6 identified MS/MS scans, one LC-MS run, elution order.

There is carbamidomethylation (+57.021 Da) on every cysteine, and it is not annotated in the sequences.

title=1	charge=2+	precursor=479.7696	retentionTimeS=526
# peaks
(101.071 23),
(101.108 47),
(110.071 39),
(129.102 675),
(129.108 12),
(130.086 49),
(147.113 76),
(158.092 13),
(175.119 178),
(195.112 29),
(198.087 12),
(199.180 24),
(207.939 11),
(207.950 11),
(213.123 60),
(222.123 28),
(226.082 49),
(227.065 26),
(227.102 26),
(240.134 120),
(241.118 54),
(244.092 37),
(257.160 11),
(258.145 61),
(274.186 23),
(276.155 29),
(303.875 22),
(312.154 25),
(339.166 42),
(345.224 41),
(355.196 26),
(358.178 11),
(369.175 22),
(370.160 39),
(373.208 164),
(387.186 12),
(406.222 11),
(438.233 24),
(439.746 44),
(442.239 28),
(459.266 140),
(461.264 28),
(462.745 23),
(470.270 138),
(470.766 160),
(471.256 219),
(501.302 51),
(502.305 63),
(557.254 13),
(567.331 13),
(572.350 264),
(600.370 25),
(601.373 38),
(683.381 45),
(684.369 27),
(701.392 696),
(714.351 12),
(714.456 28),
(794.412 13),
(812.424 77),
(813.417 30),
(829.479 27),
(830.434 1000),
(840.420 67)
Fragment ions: 175.119 y1; 274.186 y2; 345.224 y3; 459.266 y4; 572.350 y5; 701.392 y6; 830.434 y7; 258.145 b2; 387.186 b3; 158.092 y1-NH3; 257.160 y2-NH3; 442.239 y4-NH3; 683.381 y6-H2O; 684.369 y6-NH3; 812.424 y7-H2O; 240.134 b2-H2O; 241.118 b2-NH3; 369.175 b3-H2O; 370.160 b3-NH3; 101.108 a1; 470.766 parent-H2O²⁺; 471.256 parent-NH3²⁺
Call: KEELNAVR
Match probability: 99%

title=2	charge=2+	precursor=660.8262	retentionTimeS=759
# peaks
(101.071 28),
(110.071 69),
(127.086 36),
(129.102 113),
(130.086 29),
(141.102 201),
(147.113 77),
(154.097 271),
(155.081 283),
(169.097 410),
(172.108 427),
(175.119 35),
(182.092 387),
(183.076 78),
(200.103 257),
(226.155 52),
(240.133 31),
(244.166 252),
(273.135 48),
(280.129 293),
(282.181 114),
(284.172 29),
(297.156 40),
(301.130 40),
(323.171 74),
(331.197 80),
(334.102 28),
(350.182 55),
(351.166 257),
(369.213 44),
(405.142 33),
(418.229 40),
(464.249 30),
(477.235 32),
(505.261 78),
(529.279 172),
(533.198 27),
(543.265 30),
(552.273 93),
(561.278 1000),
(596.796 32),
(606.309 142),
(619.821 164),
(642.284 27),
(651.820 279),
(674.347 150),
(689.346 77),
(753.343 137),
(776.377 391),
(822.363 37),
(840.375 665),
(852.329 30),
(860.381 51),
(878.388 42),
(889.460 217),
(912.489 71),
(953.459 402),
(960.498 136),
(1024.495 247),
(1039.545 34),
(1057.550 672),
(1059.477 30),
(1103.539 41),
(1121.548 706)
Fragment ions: 147.113 y1; 244.166 y2; 331.197 y3; 418.229 y4; 505.261 y5; 606.309 y6; 753.343 y7; 840.375 y8; 953.459 y9; 477.235 y9²⁺; 1024.495 y10; 1121.548 y11; 561.278 y11²⁺; 596.796 y12²⁺; 200.103 b2; 297.156 b3; 129.102 y1-H2O; 130.086 y1-NH3; 226.155 y2-H2O; 689.346 y7-CH4SO; 776.377 y8-CH4SO; 822.363 y8-H2O; 889.460 y9-CH4SO; 960.498 y10-CH4SO; 1057.550 y11-CH4SO; 1103.539 y11-H2O; 529.279 y11-CH4SO²⁺; 552.273 y11-H2O²⁺; 182.092 b2-H2O; 183.076 b2-NH3; 280.129 b3-NH3; 350.182 b4-H2O; 351.166 b4-NH3; 464.249 b5-NH3; 1059.477 b11-H2O; 101.071 a1; 172.108 a2; 651.820 parent-H2O²⁺; 141.102 int(AP-CO); 169.097 int(AP); 240.133 int(APA); 282.181 int(PAL); 369.213 int(PALS)
Call: QAPALSM(+15.99)TSSSPK
Match probability: 99%

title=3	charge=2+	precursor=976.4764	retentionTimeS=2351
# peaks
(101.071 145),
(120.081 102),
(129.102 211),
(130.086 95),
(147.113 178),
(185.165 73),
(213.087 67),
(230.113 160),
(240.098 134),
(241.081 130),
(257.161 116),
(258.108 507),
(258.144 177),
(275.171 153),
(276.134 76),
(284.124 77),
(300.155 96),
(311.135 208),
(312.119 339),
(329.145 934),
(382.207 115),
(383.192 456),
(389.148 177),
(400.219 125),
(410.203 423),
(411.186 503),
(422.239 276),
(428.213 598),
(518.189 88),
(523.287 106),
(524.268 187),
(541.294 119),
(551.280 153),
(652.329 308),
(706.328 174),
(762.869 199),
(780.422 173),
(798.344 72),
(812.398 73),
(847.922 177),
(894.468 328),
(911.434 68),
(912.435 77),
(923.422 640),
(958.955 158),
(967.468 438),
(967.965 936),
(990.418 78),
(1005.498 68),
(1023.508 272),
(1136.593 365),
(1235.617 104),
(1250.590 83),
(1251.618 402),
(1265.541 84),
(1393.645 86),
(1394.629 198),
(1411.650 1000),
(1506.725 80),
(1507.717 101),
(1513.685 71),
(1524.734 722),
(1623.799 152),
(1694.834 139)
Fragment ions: 147.113 y1; 275.171 y2; 422.239 y3; 551.280 y4; 652.329 y5; 780.422 y6; 894.468 y7; 1023.508 y8; 1136.593 y9; 1251.618 y10; 1411.650 y11; 706.328 y11²⁺; 1524.734 y12; 762.869 y12²⁺; 1623.799 y13; 812.398 y13²⁺; 1694.834 y14; 847.922 y14²⁺; 258.108 b2; 329.145 b3; 428.213 b4; 541.294 b5; 129.102 y1-H2O; 130.086 y1-NH3; 257.161 y2-H2O; 258.144 y2-NH3; 1005.498 y8-H2O; 1393.645 y11-H2O; 1394.629 y11-NH3; 1506.725 y12-H2O; 1507.717 y12-NH3; 240.098 b2-H2O; 241.081 b2-NH3; 311.135 b3-H2O; 312.119 b3-NH3; 410.203 b4-H2O; 411.186 b4-NH3; 523.287 b5-H2O; 524.268 b5-NH3; 798.344 b7-H2O; 911.434 b8-H2O; 1513.685 b13-NH3; 101.071 a1; 230.113 a2; 400.219 a4; 967.468 parent-H2O²⁺; 967.965 parent-NH3²⁺; 276.134 int(FQ); 300.155 int(EAV); 389.148 int(ICD); 518.189 int(CDLE); 120.081 imm. F; 912.435 b8-H2O M+1
Call: QEAVICDLENKTEFQK
Match probability: 99%

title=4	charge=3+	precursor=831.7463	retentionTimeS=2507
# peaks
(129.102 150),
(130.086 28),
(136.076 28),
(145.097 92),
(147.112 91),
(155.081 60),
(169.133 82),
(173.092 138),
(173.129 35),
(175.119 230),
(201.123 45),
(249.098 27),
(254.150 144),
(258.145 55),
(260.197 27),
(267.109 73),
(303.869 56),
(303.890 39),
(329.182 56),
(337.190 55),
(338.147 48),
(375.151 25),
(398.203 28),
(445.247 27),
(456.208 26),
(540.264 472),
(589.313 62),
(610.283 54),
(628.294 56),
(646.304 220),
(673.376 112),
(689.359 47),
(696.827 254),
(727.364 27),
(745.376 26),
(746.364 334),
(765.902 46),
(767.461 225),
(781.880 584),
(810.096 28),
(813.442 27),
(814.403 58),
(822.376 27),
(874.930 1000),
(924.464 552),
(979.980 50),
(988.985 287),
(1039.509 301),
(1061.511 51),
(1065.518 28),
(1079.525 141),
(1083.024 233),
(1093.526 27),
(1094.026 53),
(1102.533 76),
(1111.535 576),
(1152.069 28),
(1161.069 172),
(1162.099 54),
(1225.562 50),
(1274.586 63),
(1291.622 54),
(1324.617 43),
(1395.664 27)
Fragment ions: 175.119 y1; 673.376 y6; 337.190 y6²⁺; 1079.525 y10; 540.264 y10²⁺; 696.827 y13²⁺; 746.364 y14²⁺; 781.880 y15²⁺; 874.930 y17²⁺; 924.464 y18²⁺; 988.985 y19²⁺; 1039.509 y20²⁺; 1083.024 y21²⁺; 1111.535 y22²⁺; 1161.069 y23²⁺; 173.092 b2; 329.182 b4; 646.304 b7; 745.376 b8; 1102.533 b23²⁺; 1061.511 y10-H2O; 979.980 y19-H2O²⁺; 1152.069 y23-H2O²⁺; 155.081 b2-H2O; 254.150 b3-H2O; 398.203 b5-H2O; 628.294 b7-H2O; 727.364 b8-H2O; 1065.518 b22-NH3²⁺; 1094.026 b23-NH3²⁺; 145.097 a2; 173.129 int(TV-CO); 201.123 int(TV); 258.145 int(TVG); 375.151 int(GSTE); 136.076 imm. Y
Call: ATVGSTEVSVAVTPDGYADAVRGDR
Match probability: 99%

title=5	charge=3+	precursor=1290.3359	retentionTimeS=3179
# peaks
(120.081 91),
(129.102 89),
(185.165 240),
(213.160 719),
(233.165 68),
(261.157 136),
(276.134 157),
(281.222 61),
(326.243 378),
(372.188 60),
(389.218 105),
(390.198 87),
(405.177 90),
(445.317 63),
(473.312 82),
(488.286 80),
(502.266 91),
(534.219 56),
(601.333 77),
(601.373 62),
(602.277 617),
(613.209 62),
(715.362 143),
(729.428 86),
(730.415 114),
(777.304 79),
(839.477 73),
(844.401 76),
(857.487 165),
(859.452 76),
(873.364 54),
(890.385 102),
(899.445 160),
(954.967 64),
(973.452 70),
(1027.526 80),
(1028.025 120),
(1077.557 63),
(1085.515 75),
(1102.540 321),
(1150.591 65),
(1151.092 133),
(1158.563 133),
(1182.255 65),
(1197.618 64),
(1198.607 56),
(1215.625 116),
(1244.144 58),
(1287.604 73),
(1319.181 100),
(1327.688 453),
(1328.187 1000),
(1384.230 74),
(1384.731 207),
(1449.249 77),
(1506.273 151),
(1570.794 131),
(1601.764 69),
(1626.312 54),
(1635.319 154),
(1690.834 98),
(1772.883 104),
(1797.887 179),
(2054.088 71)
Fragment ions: 261.157 y2; 390.198 y3; 602.277 y5; 715.362 y6; 844.401 y7; 973.452 y8; 1158.563 y10; 1287.604 y11; 1601.764 y15; 1797.887 y17; 899.445 y17²⁺; 1027.526 y19²⁺; 1150.591 y21²⁺; 1327.688 y25²⁺; 1384.230 y26²⁺; 213.160 b2; 326.243 b3; 473.312 b4; 601.373 b5; 730.415 b6; 859.452 b7; 1102.540 b9; 1215.625 b10; 1384.731 b26²⁺; 129.102 y1-H2O; 372.188 y3-H2O; 954.967 y18-NH3²⁺; 1319.181 y25-NH3²⁺; 1626.312 y30-NH3²⁺; 1085.515 b9-NH3; 1197.618 b10-H2O; 1198.607 b10-NH3; 2054.088 b18-H2O; 185.165 a2; 445.317 a4; 276.134 int(FQ); 389.218 int(IFQ); 405.177 int(FQE); 502.266 int(PASVF); 534.219 int(FQEE); 601.333 int(PASVFV); 120.081 imm. F; 1028.025 y19²⁺ M+1; 1151.092 y21²⁺ M+1; 1328.187 y25²⁺ M+1
Call: VLIFQEENEIPASVFVKQPVSGAVEGKEELPDENK
Match probability: 99%

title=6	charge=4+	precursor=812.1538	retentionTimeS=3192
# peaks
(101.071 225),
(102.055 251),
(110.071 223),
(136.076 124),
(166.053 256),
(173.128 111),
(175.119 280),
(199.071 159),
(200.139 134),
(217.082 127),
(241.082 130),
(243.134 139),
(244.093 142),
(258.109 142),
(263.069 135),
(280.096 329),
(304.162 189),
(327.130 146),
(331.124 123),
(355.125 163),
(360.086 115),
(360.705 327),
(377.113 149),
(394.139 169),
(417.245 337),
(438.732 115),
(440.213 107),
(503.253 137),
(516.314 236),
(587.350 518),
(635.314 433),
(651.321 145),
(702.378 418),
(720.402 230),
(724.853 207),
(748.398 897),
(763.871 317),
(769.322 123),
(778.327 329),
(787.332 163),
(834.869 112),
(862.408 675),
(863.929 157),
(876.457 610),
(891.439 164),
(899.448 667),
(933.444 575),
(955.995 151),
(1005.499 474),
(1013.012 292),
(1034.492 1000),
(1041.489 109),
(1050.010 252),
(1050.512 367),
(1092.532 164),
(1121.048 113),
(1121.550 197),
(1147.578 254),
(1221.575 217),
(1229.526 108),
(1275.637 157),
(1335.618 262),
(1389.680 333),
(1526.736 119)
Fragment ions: 175.119 y1; 304.162 y2; 417.245 y3; 516.314 y4; 587.350 y5; 702.378 y6; 862.408 y7; 933.444 y8; 1034.492 y9; 1147.578 y10; 1275.637 y11; 1389.680 y12; 1526.736 y13; 763.871 y13²⁺; 863.929 y15²⁺; 899.448 y16²⁺; 955.995 y17²⁺; 1013.012 y18²⁺; 1121.048 y20²⁺; 635.314 b5; 748.398 b6; 876.457 b7; 438.732 b7²⁺; 1005.499 b8; 503.253 b8²⁺; 1092.532 b9; 1221.575 b10; 1335.618 b11; 724.853 b12²⁺; 1050.010 b18²⁺; 1041.489 b18-NH3²⁺; 173.128 a2; 720.402 a6; 199.071 int(ES-H2O); 217.082 int(ES); 243.134 int(LE); 244.093 int(EN); 258.109 int(QE); 331.124 int(SEN); 101.071 imm. Q; 102.055 imm. E; 110.071 imm. H; 136.076 imm. Y; 1050.512 b18²⁺ M+1; 1121.550 y20²⁺ M+1
Call: SIRDYIQESENIASLHNQITACDAVLER
Match probability: 99%

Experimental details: Derived from Homo sapiens. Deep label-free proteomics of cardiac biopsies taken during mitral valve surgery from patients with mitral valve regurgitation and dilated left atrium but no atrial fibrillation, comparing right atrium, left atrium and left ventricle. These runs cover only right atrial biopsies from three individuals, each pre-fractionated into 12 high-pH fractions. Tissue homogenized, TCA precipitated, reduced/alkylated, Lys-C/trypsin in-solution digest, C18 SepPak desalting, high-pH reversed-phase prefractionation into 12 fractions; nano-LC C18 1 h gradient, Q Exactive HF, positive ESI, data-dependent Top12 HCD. Sample conditions: material: right atrium biopsy; clinical group: mitral valve regurgitation; fraction: 8. Digestion enzyme: trypsin. Fragmentation used: HCD.